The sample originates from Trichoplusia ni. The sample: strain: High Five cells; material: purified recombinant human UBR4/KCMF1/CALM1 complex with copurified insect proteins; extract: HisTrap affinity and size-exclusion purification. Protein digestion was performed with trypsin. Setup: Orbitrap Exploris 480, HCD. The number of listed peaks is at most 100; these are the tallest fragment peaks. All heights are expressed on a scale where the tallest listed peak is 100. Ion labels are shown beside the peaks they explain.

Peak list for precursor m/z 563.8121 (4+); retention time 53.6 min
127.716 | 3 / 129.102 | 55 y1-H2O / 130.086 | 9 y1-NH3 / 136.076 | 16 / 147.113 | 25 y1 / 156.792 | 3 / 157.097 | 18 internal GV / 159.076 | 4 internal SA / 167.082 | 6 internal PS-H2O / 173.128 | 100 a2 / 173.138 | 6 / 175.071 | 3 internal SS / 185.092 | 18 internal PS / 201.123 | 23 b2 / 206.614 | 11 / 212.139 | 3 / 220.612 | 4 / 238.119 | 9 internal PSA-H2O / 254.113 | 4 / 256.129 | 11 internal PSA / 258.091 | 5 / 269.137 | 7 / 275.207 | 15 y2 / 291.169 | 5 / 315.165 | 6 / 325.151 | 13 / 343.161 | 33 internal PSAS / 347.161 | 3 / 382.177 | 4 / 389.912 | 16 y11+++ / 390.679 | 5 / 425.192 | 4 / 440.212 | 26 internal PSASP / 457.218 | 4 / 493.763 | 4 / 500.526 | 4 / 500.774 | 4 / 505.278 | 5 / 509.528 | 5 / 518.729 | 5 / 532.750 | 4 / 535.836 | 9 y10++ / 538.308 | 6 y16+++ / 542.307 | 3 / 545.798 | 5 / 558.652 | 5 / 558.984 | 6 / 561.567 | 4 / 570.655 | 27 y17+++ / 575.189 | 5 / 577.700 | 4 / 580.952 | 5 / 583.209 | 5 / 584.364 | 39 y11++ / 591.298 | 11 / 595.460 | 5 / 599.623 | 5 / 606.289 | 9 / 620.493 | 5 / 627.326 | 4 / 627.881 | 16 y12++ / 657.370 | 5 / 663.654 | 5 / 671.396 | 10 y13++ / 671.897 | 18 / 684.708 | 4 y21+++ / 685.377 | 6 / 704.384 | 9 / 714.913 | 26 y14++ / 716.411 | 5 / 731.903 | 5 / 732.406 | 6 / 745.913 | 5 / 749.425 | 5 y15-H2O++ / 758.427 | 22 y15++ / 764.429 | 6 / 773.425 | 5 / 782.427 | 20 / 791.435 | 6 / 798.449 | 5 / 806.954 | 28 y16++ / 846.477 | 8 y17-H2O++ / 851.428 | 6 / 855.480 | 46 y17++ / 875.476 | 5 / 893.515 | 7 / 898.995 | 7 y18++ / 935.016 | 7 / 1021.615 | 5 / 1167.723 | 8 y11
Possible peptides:
  SLPSASPPSSSSPGVERVAAIKK (0.99)
Modifications: none; Molecular formula: C97H166N28O33; Theoretical neutral mass: 2251.2172 Da; Precursor mass error: +0.9 ppm; Protein match: Ataxin-2-like protein (LOC113495904, A0A7E5VQT9); Location: 520-542; Observed mass: 2251.219 Da